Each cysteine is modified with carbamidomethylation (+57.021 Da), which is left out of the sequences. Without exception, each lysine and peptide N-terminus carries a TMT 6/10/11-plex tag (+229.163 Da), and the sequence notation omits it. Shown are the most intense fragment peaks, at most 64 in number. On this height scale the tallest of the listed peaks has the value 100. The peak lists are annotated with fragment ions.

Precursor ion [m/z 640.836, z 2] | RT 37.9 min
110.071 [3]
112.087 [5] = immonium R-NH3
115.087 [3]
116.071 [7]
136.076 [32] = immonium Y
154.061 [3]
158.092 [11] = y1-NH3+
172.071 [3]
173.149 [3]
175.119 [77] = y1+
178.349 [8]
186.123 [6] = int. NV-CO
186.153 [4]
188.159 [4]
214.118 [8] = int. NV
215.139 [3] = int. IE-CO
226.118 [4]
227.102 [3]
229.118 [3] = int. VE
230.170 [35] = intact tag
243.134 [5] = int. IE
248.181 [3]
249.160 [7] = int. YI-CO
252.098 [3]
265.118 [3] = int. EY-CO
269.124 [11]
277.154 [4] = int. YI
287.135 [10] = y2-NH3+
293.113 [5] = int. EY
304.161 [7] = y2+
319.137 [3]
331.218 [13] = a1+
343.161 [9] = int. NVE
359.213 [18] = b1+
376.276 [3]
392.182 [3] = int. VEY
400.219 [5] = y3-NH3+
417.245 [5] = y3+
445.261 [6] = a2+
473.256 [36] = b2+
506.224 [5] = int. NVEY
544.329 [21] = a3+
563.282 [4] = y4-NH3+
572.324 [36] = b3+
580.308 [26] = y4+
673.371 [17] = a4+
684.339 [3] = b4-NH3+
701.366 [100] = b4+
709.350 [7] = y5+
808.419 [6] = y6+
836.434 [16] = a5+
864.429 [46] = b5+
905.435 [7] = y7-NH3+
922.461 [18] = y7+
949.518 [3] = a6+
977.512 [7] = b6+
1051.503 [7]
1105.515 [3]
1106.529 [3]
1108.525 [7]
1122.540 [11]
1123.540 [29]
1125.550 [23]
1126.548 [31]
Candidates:
* ENVEYIER, firm
Calculated monoisotopic mass: 1279.6611 Da; Bonds covered: 7 of 7; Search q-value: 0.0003

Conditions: Species in the dataset: Homo sapiens and Mus musculus. Experimental condition: material: patient-derived xenograft tumor; clinical group: ER-positive breast cancer; fraction: 05. The digestion used trypsin. Mass spectrometer: LTQ Orbitrap. Fragmentation method: HCD.